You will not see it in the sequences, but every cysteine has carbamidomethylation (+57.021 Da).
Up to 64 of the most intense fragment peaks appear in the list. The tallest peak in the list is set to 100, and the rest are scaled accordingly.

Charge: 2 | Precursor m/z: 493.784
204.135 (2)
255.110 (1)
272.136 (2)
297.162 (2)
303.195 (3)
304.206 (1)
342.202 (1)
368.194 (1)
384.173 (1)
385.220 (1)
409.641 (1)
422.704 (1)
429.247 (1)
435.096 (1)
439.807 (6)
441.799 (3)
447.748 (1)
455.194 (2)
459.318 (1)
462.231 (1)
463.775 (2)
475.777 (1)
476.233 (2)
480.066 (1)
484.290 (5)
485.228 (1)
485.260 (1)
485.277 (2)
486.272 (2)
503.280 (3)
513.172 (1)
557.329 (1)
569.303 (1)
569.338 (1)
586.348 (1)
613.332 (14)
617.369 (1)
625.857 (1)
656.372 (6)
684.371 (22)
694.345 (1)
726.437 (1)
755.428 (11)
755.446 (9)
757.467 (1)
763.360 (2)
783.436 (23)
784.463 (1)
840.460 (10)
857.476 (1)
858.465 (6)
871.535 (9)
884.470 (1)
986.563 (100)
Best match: DRLVEAVGK (99%)
Molecular formula: C42H75N13O14
Monoisotopic mass: 985.5556 Da
Intensity explained: 75%
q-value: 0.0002
Organism: Caulobacter vibrioides
Order not fixed by the main ion series: none
Peaks accounted for:
mz,ion
204.135,y2
255.110,b2-NH3
272.136,b2
342.202,LVE internal
368.194,b3-NH3
385.220,b3
484.290,b4
485.277,prec-NH3++
503.280,y5
613.332,b5
656.372,a6
684.371,b6
755.446,a7
783.436,b7
840.460,b8
871.535,y8
986.563,prec

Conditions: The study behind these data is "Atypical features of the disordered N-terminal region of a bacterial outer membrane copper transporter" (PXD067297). The sample derives from Caulobacter vibrioides NA1000. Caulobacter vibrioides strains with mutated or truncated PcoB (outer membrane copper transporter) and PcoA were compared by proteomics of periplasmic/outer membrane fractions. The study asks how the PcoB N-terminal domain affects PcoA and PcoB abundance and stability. Experimental condition: strain: NA1000; medium: PYE. Cleaved with trypsin. Spectra were acquired on timsTOF Pro.